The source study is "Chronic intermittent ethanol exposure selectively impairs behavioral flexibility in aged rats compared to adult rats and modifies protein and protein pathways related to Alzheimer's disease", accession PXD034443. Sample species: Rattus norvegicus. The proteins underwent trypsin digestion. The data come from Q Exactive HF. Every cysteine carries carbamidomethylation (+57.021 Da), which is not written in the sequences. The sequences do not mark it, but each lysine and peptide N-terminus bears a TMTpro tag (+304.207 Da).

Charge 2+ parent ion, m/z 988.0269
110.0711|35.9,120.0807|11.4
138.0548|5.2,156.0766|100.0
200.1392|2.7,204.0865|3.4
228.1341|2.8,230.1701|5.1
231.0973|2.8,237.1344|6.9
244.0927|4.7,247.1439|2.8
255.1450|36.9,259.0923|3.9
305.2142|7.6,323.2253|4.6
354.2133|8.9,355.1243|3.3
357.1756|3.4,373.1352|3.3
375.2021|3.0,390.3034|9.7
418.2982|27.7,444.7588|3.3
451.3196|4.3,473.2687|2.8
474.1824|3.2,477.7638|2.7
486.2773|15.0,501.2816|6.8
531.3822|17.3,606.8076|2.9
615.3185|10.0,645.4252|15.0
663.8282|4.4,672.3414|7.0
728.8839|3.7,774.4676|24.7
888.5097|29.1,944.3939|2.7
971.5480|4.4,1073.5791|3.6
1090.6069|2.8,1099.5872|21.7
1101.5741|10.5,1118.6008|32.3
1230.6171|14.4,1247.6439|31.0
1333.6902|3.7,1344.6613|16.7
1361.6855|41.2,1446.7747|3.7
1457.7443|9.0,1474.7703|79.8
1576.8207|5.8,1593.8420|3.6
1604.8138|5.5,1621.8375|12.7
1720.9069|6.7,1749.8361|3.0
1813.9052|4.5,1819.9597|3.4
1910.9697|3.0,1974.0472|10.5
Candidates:
  ILNENTEENLFVVH 99%
Modifications: only the fixed ones
Calculated monoisotopic mass: 1974.0383 Da
Cleavages seen: 12 of 13
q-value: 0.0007
Neutral mass: 1974.039 Da
Residues whose order the peaks leave open: T6-E7
Labelled peaks: 110.0711 -> imm(H), 120.0807 -> imm(F), 156.0766 -> y1, 200.1392 -> internal LN-CO, 228.1341 -> internal LN, 231.0973 -> internal TE, 237.1344 -> y2-H2O, 244.0927 -> internal NE, 247.1439 -> internal FV, 255.1450 -> y2, 259.0923 -> internal EE, 305.2142 -> tag ion, 354.2133 -> y3, 355.1243 -> internal EEN-H2O, 357.1756 -> internal LNE, 373.1352 -> internal EEN, 375.2021 -> internal NLF, 390.3034 -> a1, 418.2982 -> b1, 474.1824 -> internal ENTE, 501.2816 -> y4, 531.3822 -> b2, 645.4252 -> b3, 774.4676 -> b4, 888.5097 -> b5, 971.5480 -> b6-H2O, 1090.6069 -> a7, 1101.5741 -> b7-NH3, 1118.6008 -> b7, 1230.6171 -> b8-NH3, 1247.6439 -> b8, 1333.6902 -> a9, 1344.6613 -> b9-NH3, 1361.6855 -> b9, 1446.7747 -> a10, 1457.7443 -> b10-NH3, 1474.7703 -> b10, 1593.8420 -> a11, 1604.8138 -> b11-NH3, 1621.8375 -> b11, 1720.9069 -> b12, 1819.9597 -> b13